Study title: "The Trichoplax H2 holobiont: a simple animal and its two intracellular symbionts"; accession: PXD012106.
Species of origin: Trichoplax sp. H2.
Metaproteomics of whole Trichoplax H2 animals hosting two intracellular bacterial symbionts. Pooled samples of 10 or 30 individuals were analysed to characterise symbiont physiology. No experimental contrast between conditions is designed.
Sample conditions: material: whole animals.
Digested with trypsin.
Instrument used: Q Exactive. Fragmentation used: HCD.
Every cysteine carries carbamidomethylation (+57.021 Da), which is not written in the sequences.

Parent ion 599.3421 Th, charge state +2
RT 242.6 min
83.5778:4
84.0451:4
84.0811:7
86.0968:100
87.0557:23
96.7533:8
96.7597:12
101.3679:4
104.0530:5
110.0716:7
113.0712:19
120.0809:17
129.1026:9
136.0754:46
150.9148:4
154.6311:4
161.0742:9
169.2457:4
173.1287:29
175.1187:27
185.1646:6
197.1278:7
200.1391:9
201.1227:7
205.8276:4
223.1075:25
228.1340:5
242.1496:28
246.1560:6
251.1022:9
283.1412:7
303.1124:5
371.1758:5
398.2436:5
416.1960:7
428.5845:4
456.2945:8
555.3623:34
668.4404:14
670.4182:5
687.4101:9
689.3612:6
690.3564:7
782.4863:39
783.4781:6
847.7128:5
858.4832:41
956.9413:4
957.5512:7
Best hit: GMNLNLPVIAR, 99%
Mods: none | Chemical formula: C52H92N16O14S | Calculated mass: 1196.6700 Da | Protein match: Succinate--CoA ligase [GDP-forming] subunit beta, mitochondrial (TRIADDRAFT_55336, B3RUL6) | Position in protein: 378-388
Peaks accounted for:
83.5778:4 [?]
84.0451:4 [?]
84.0811:7 [?]
86.0968:100 [imm. L/I]
87.0557:23 [imm. N]
96.7533:8 [?]
96.7597:12 [?]
101.3679:4 [?]
104.0530:5 [imm. M]
110.0716:7 [?]
113.0712:19 [?]
120.0809:17 [?]
129.1026:9 [?]
136.0754:46 [?]
150.9148:4 [?]
154.6311:4 [?]
161.0742:9 [a(2)]
169.2457:4 [?]
173.1287:29 [?]
175.1187:27 [y(1)]
185.1646:6 [?]
197.1278:7 [?]
200.1391:9 [?]
201.1227:7 [?]
205.8276:4 [?]
223.1075:25 [?]
228.1340:5 [?]
242.1496:28 [?]
246.1560:6 [y(2)]
251.1022:9 [?]
283.1412:7 [?]
303.1124:5 [b(3)]
371.1758:5 [?]
398.2436:5 [?]
416.1960:7 [b(4)]
428.5845:4 [?]
456.2945:8 [?]
555.3623:34 [y(5)]
668.4404:14 [y(6)]
670.4182:5 [?]
687.4101:9 [?]
689.3612:6 [?]
690.3564:7 [?]
782.4863:39 [y(7)]
783.4781:6 [?]
847.7128:5 [?]
858.4832:41 [?]
956.9413:4 [?]
957.5512:7 [?]